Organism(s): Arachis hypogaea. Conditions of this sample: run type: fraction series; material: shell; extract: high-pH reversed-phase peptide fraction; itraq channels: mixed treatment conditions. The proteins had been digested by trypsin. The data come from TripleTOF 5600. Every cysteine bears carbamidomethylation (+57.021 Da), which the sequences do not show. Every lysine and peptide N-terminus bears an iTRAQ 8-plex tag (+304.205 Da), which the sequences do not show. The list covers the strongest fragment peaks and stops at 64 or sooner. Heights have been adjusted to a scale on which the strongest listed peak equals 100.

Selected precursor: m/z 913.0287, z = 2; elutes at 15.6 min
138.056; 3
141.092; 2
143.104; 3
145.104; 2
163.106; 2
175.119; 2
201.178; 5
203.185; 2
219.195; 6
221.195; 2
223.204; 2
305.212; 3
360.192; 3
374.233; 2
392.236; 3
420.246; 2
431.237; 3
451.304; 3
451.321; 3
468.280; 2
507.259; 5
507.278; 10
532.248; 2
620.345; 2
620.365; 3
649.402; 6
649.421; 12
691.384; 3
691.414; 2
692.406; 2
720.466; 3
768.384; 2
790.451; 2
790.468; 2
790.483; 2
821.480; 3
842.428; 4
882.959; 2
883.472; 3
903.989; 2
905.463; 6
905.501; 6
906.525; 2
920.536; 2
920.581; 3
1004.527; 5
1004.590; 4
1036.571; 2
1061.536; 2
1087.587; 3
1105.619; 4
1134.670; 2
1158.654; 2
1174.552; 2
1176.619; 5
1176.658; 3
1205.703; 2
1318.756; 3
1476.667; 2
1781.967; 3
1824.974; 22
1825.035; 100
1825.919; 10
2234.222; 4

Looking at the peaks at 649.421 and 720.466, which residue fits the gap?
The step is 71.045; alanine (A) has residue mass 71.037 and matches it.

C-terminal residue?
Residue: lysine (K).

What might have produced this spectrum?
1) SDIAVDVTAPTK | 99%

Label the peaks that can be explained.
* 451.32 = y1
* 649.42 = y3
* 720.47 = y4
* 920.58 = y6
* 1134.67 = y8
* 1205.70 = y9
* 507.28 = b2
* 620.37 = b3
* 691.38 = b4
* 790.47 = b5
* 905.50 = b6
* 1105.62 = b8
* 1176.66 = b9
* 1087.59 = b8-H2O
* 1158.65 = b9-H2O

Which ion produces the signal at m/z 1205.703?
The identity of the m/z 1205.703 peak is y9: the last 9 residues (AVDVTAPTK), charge 1+.

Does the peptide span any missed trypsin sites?
No missed sites.